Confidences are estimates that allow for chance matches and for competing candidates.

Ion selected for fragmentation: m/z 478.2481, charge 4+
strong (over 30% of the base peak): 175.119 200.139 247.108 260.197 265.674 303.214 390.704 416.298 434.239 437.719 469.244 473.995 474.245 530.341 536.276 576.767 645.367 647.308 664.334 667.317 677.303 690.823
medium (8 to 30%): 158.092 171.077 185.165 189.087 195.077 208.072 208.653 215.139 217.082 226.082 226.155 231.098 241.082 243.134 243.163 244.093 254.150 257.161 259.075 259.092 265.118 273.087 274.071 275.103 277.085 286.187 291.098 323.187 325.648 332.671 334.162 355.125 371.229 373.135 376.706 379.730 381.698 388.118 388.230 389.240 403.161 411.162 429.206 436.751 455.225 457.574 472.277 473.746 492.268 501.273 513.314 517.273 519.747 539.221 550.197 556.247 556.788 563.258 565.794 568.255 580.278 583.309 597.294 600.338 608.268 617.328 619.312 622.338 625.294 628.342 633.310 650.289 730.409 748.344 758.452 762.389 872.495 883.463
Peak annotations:
y1	175.119
y5	645.367
y2	303.214
y4	530.341
b9++	576.767
b5	667.317
y3	416.298
precursor-NH3++++	473.995
b6++	390.704
y3-NH3++	200.139
y4++	265.674
precursor-NH3++++ 13C	474.245
b11++	690.823
b9-NH3++	568.255
y5-NH3	628.342
precursor-H2O++++	473.746
b6-H2O++	381.698
y9++	565.794
y4-NH3	513.314
y8++	501.273
b4	539.221
y9-H2O++	556.788
b3	411.162
a2	189.087
b7++	455.225
b8++	519.747
y6	758.452
y8-H2O++	492.268
int. EEN-H2O	355.125
y7	872.495
y4-NH3++	257.161
int. KLE	371.229
int. LE-CO	215.139
b6-H2O	762.389
y7++	436.751
int. LE	243.134
int. EE-H2O	241.082
int. EN	244.093
int. EE	259.092
y5++	323.187
int. EN-H2O	226.082
y3++	208.653
b5-NH3++	325.648
y1-NH3	158.092
y6++	379.730
b10++	633.310
b2	217.082
y2-NH3	286.187
int. EE-CO	231.098
b5++	334.162
b5-NH3	650.289
y10++	622.338
int. EEN	373.135
ID: SEH(cam)QKLEENIDNIKR
ID confidence: possible, 55%
Alternative assignments: (cam)-SEHQKLEENIDNIKR (unlikely, 15%); something else (unlikely, 30%)
The fragments leave the site open.
Observed mass: 1908.963 Da

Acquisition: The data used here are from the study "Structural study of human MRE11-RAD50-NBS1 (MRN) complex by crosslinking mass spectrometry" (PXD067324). The biological material was derived from Homo sapiens. Crosslinking mass spectrometry of purified recombinant human MRE11-RAD50-NBS1 (MRN) complex bound to DNA in the presence of ATM, to support cryo-EM structural models of DNA end sensing. One crosslinked gel sample was injected twice with two stepped collision energy settings. The sample: material: purified recombinant MRN complex with ATM and DNA; strain: Expi293F (expression host); treatment: BS3 crosslinking with 80 bp dsDNA, ATP and ATM; extract: in-gel trypsin digest. The proteins had been digested by trypsin. The peptides were measured on Orbitrap Exploris 480. The peak lists were processed by MaxQuant, which moves fragments of known charge to their 1+ m/z.